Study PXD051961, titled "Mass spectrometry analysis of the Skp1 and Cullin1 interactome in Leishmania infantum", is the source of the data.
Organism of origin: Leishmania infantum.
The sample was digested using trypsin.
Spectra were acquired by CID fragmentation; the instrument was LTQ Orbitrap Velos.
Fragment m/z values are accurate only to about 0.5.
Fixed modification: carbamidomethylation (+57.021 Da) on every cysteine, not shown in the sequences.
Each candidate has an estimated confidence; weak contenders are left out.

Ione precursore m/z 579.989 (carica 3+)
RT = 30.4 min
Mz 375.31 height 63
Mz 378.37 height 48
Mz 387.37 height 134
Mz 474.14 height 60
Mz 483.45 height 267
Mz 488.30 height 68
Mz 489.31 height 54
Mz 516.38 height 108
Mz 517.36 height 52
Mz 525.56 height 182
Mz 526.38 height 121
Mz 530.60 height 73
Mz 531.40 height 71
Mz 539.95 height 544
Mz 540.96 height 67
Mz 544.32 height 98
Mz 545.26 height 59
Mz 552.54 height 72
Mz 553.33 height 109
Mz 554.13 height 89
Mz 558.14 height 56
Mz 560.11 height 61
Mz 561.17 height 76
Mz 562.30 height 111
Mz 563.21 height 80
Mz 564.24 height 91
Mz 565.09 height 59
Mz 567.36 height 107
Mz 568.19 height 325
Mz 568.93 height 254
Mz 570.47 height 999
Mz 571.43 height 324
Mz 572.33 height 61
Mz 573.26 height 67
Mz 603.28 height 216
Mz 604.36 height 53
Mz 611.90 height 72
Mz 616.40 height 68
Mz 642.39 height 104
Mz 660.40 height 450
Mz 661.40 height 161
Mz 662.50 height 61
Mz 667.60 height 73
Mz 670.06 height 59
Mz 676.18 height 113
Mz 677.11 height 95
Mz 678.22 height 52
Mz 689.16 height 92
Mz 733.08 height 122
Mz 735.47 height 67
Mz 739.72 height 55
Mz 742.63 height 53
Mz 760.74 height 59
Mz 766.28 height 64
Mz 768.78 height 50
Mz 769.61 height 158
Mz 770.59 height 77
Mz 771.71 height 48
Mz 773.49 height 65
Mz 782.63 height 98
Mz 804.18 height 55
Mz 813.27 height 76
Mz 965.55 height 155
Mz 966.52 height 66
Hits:
1) ISGLHQVTELGSELVR	high, 99%
Modified residues: none
Matched intensity: 36%
Bonds covered: 9 of 15
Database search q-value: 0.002
Measured neutral mass: 1736.945 Da
Residues whose order the peaks leave open: I1-S2, G3-V7, T8-E9
Marked peaks: 387.37 -> y3 | 483.45 -> b9++ | 516.38 -> y4 | 539.95 -> b10++ | 568.19 -> b11++ | 611.90 -> b12++ | 642.39 -> y6-H2O | 660.40 -> y6 | 661.40 -> y6 M+1 | 733.08 -> b14++ | 735.47 -> b7 | 769.61 -> y14++ | 773.49 -> y7 | 782.63 -> b15++ | 965.55 -> b9 | 966.52 -> b9 M+1